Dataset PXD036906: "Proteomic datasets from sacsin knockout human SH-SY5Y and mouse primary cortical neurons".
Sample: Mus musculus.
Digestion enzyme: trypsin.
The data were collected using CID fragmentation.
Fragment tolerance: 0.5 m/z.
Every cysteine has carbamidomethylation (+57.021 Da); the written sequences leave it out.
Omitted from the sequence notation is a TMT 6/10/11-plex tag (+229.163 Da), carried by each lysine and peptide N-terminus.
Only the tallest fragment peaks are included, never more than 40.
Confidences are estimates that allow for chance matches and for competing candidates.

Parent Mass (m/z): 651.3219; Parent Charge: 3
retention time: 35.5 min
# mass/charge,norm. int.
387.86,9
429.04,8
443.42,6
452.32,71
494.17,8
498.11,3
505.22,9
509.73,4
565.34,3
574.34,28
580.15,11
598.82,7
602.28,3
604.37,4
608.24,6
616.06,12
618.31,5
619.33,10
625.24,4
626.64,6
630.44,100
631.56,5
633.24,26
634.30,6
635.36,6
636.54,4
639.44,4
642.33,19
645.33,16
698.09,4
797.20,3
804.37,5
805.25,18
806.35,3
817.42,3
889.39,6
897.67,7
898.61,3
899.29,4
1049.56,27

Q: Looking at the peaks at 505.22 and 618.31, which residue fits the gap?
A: Measured gap 113.09 versus residue mass 113.08: a match to leucine or isoleucine (L/I).

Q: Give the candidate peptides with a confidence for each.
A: NTSASDEDERLSVGSR
Reliability: near certain

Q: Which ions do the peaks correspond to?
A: 452.32 -> y8++; 574.34 -> y10++; 1049.56 -> b8+; 805.25 -> b6+; 645.33 -> prec-H2O+++; 505.22 -> y5+; 387.86 -> y7++; 889.39 -> b15++; 618.31 -> y6+; 509.73 -> y9++; 817.42 -> b13++; 806.35 -> b6+ isotope